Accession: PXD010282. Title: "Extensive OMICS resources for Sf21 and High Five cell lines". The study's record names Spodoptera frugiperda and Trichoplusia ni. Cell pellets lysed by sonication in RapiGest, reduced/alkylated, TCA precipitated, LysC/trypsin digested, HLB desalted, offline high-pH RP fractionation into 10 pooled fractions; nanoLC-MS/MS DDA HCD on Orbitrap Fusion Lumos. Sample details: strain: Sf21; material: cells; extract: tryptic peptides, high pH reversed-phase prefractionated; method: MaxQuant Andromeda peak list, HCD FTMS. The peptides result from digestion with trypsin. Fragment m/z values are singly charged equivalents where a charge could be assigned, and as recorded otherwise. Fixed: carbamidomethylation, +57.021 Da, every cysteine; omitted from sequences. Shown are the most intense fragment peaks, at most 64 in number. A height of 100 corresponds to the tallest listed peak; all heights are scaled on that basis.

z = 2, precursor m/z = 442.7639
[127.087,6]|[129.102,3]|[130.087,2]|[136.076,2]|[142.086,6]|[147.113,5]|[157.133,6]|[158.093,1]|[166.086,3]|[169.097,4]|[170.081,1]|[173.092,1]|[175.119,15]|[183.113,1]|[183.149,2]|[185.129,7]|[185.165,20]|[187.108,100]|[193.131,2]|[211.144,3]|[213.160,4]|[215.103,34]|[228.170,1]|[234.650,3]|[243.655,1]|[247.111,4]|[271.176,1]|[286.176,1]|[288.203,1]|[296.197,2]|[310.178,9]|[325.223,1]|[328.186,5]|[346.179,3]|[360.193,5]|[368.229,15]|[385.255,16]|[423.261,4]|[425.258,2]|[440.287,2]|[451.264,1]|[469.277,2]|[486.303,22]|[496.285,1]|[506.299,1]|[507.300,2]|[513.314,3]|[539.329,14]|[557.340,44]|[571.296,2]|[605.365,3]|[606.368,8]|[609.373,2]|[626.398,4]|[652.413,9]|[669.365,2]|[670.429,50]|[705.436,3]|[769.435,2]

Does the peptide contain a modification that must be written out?
Modifications to report: none.

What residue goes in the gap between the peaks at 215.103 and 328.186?
Subtraction gives 113.083, which matches the residue mass of leucine or isoleucine (L/I) (113.084).

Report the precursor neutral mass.
883.513 Da, calculated as (m/z − 1.00728) × 2.

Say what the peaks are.
- 175.119: y1
- 288.203: y2
- 385.255: y3
- 486.303: y4
- 243.655: y4^2
- 557.340: y5
- 670.429: y6
- 215.103: b2
- 328.186: b3
- 158.093: y1-NH3
- 271.176: y2-NH3
- 368.229: y3-NH3
- 469.277: y4-NH3
- 234.650: y4-H2O^2
- 539.329: y5-H2O
- 652.413: y6-H2O
- 310.178: b3-H2O
- 187.108: a2
- 157.133: int(LA-CO)
- 173.092: int(AT)
- 183.149: int(PL-CO)
- 185.129: int(LA)
- 185.165: int(VL-CO)
- 211.144: int(PL)
- 213.160: int(VL)
- 286.176: int(LAT)

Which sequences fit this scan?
{"DVLATPLR": "99%"}

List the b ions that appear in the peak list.
b2 and b3.

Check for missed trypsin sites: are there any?
None.

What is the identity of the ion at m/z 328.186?
m/z 328.186 is due to b3, that is, the first 3 residues (DVL), charge 1+.

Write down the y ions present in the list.
y1, y2, y3, y4, y5 and y6.